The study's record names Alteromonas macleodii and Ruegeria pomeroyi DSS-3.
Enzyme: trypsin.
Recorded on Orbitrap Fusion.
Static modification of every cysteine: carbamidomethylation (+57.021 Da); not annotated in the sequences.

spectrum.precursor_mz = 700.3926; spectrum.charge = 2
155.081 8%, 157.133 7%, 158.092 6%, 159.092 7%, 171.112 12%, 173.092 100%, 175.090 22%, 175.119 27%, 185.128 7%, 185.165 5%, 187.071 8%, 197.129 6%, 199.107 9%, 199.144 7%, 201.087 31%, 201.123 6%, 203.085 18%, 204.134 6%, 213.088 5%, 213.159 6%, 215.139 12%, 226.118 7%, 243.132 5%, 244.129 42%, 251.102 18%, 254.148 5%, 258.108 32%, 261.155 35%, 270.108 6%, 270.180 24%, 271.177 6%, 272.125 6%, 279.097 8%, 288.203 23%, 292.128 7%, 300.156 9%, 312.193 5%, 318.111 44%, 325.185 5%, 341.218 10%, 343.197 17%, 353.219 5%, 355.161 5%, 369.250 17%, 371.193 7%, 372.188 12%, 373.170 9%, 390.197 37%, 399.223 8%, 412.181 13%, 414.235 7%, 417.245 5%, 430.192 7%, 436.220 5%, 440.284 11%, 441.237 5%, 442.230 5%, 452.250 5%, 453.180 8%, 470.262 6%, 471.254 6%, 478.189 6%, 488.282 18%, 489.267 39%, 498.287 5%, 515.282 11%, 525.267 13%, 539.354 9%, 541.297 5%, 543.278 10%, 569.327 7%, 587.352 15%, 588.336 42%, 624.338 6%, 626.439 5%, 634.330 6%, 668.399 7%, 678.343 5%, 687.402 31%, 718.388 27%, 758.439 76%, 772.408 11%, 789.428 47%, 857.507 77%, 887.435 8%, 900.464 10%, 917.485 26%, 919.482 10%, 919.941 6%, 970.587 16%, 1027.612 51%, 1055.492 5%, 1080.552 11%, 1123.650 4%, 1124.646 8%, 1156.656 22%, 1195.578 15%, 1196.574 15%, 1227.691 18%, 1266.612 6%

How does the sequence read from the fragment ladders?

Converting the precursor at m/z 700.3926 (2+) to neutral mass gives 1398.771 Da.

We read the y series from the C-terminus, starting from water plus a proton (19.018):
y2 204.134: +185.116 = tentatively G + K, order unknown
y3 261.155: +57.021 = G
y4 390.197: +129.042 = E
y5 489.267: +99.070 = V
y6 588.336: +99.069 = V
y7 687.402: +99.066 = V
y8 758.439: +71.037 = A
y9 857.507: +99.068 = V
y10 970.587: +113.080 = L/I
y11 1027.612: +57.025 = G
y12 1156.656: +129.044 = E
y13 1227.691: +71.035 = A
Step from the last y ion to MH+: 172.09 = tentatively A + T, order unknown

b ions in order from the N-terminus, measured from a proton (1.007):
b2 173.092: +172.085 = tentatively A + T, order unknown
b3 244.129: +71.037 = A
b4 373.170: +129.041 = E
b5 430.192: +57.022 = G
b6 543.278: +113.086 = L/I

Partial sequence: <172.085>AEGLVAVVVEG<185.116>. Read L as L or I.

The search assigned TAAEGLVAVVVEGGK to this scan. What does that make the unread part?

TA accounts for the 172.085 gap (calc. 172.085).
GK accounts for the 185.116 gap (calc. 185.116).
Calculated mass 1398.772 Da; observed 1398.771 Da.

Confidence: 0.99
Peak labels: 155.081 -> b2-H2O | 171.112 -> GL internal | 173.092 -> b2 | 185.165 -> LV-CO internal | 187.071 -> EG internal | 199.144 -> VV internal | 201.087 -> AE internal | 204.134 -> y2 | 213.159 -> LV internal | 226.118 -> b3-H2O | 244.129 -> b3 | 258.108 -> AEG internal | 261.155 -> y3 | 270.180 -> GLV internal | 272.125 -> AAE internal | 300.156 -> EGL internal | 341.218 -> GLVA internal | 355.161 -> b4-H2O | 369.250 -> VAVV internal | 371.193 -> AEGL internal | 372.188 -> y4-H2O | 373.170 -> b4 | 390.197 -> y4 | 399.223 -> EGLV internal | 412.181 -> b5-H2O | 430.192 -> b5 | 471.254 -> y5-H2O | 489.267 -> y5 | 515.282 -> a6 | 525.267 -> b6-H2O | 543.278 -> b6 | 588.336 -> y6 | 624.338 -> b7-H2O | 687.402 -> y7 | 758.439 -> y8 | 857.507 -> y9 | 970.587 -> y10 | 1027.612 -> y11 | 1156.656 -> y12 | 1227.691 -> y13
Further peaks fit a co-eluting peptide: MADYQAMVAELR [z=2] - 175.119 -> y1 | 203.085 -> b2 | 288.203 -> y2 | 318.111 -> b3 | 417.245 -> y3 | 488.282 -> y4 | 587.352 -> y5 | 718.388 -> y6 | 789.428 -> y7 | 917.485 -> y8 | 1080.552 -> y9 | 1195.578 -> y10 | 1266.612 -> y11